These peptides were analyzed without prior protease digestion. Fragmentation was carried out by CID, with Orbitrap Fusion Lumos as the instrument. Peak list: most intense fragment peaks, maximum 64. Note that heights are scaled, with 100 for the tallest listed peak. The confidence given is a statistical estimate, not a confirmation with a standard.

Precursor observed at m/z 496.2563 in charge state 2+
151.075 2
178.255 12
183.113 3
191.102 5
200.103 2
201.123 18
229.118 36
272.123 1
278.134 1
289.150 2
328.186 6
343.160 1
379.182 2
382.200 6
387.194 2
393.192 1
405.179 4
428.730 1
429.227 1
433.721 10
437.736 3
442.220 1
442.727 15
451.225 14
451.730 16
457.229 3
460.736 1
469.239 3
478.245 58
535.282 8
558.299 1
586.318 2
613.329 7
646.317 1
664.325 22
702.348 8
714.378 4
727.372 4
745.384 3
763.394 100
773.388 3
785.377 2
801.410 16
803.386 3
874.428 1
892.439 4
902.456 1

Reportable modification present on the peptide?
Nope.

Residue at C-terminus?
A, that is, alanine.

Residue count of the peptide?
Length: 9 residues.

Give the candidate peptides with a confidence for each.
VEVERTSTA
Est. probability: 99%
Lower-ranked matches: none in contention

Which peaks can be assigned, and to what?
- y2, 191.102
- a2, 201.123
- b2, 229.118
- y3, 278.134
- b3, 328.186
- y4, 379.182
- y7(2+), 382.200
- b8-H2O(2+), 442.727
- b8(2+), 451.730
- b4, 457.229
- y5, 535.282
- b5, 613.329
- y6-H2O, 646.317
- y6, 664.325
- b6, 714.378
- y7-H2O, 745.384
- y7, 763.394
- b7, 801.410
- y8-H2O, 874.428
- y8, 892.439
- b8, 902.456
Apparently also in the isolation window: KEM(+15.99)PTVAQA, charge 2, m/z 495.75; its peaks: y3 289.150, b3 405.179, y6 586.318, b6 702.348, b7 773.388